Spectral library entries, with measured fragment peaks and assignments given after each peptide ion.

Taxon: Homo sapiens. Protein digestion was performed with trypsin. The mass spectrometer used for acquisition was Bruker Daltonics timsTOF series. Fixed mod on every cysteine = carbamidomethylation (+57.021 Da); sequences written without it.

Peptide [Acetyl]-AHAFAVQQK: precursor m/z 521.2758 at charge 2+
189.080  32
205.105  32
205.208  42
219.111  72 <internal AF>
223.117  52 <a2>
233.105  53 <b2-H2O>
251.114  69 <b2>
251.147  34
258.143  48 <y2-NH3>
276.145  40
290.148  50 <internal AFA>
304.136  33 <b3-H2O>
304.921  43
305.140  50
322.149  129 <b3>
323.145  40
324.157  97
363.648  61
369.175  42
385.211  31
386.201  205 <y3-NH3>
386.222  35
389.214  35 <internal AFAV>
392.199  35
403.227  193 <y3>
418.206  36
423.213  31
427.203  37 <internal HAFA>
429.728  32
451.206  79 <b4-H2O>
456.735  37
464.749  481 <y8^2>
469.217  70 <b4>
478.215  36
482.753  48
485.163  37
485.294  32
485.756  134
492.246  57
495.247  37
502.298  185 <y4>
503.759  85
512.268  457 <p-H2O^2>
513.205  54
513.262  118
517.269  32
526.276  157
529.238  35
540.250  196 <b5>
573.333  262 <y5>
617.334  41
621.308  116 <b6-H2O>
639.324  207 <b6>
654.332  91
720.399  642 <y6>
750.382  44
767.372  52 <b7>
774.418  94 <y7-NH3>
775.408  51
789.395  33
791.436  999 <y7>
811.488  34
877.427  32 <b8-H2O>
928.499  56 <y8>
Conf.: 85%